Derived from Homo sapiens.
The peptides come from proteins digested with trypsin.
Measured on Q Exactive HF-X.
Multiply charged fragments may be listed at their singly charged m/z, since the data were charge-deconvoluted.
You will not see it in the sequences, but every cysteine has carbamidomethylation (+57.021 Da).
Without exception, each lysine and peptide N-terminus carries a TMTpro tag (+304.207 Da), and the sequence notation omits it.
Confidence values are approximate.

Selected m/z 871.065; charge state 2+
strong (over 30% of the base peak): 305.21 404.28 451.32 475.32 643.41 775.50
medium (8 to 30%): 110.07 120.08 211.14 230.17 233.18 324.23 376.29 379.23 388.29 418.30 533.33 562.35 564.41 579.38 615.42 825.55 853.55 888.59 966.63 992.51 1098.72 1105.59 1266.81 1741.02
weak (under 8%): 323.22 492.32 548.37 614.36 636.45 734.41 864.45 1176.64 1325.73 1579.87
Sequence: VAPAPLLPVQK 0.99
Molecular formula: C70[13C]14H143N15[15N]4O19; Calculated monoisotopic mass: 1740.1159 Da; Share of listed intensity explained: 76%; Source protein: Nascent polypeptide-associated complex subunit alpha, muscle-specific form (NACA, E9PAV3); Residues: 1733-1743; Protein's organism: Homo sapiens; Specificity: one end was not made by the enzyme; Residues whose order the peaks leave open: P3-A4, P5-L6, P8-V9
Fragment annotation: 451.32 (y1); 579.38 (y2); 775.50 (y4); 888.59 (y5); 1098.72 (y7); 1266.81 (y9); 404.28 (b1); 475.32 (b2); 643.41 (b4); 853.55 (b6); 966.63 (b7); 562.35 (y2-NH3); 376.29 (a1); 615.42 (a4); 825.55 (a6); 211.14 (PL internal); 324.23 (PLL internal); 379.23 (PAPL internal); 492.32 (PAPLL internal); 305.21 (intact tag)